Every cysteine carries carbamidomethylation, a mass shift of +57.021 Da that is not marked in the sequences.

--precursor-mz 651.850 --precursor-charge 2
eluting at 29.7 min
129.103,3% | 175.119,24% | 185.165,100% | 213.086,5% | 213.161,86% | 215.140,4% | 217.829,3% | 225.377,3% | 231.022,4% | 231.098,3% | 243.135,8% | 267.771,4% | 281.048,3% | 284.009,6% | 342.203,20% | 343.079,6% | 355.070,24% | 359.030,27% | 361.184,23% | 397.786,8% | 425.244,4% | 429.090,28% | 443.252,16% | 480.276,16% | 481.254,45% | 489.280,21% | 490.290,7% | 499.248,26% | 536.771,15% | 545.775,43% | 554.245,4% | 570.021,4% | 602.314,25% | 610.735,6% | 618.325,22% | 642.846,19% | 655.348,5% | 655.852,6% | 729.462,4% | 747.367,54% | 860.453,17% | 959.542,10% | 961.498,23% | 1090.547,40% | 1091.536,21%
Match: VLETLQ(+0.98)EKGER
Posterior probability: 0.99
Share of listed intensity explained: 73%
Bond coverage: 9 of 10
Protein match: Glutamate--cysteine ligase catalytic subunit (GCLC, P48506)
Species: Homo sapiens
Measured neutral mass: 1301.685 Da
Residues the ladder does not order: G9-E10
Assigned peaks:
175.119,y1
361.184,y3
489.280,y4
618.325,y5
747.367,y6
860.453,y7
961.498,y8
481.254,y8^2
1090.547,y9
545.775,y9^2
602.314,y10^2
213.161,b2
342.203,b3
443.252,b4
536.771,y9-H2O^2
425.244,b4-H2O
185.165,a2
642.846,parent-H2O^2
213.086,int. ET-H2O
215.140,int. TL
231.098,int. ET
243.135,int. LE

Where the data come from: The sample originates from Homo sapiens. The proteins underwent trypsin digestion. Fragmentation = HCD.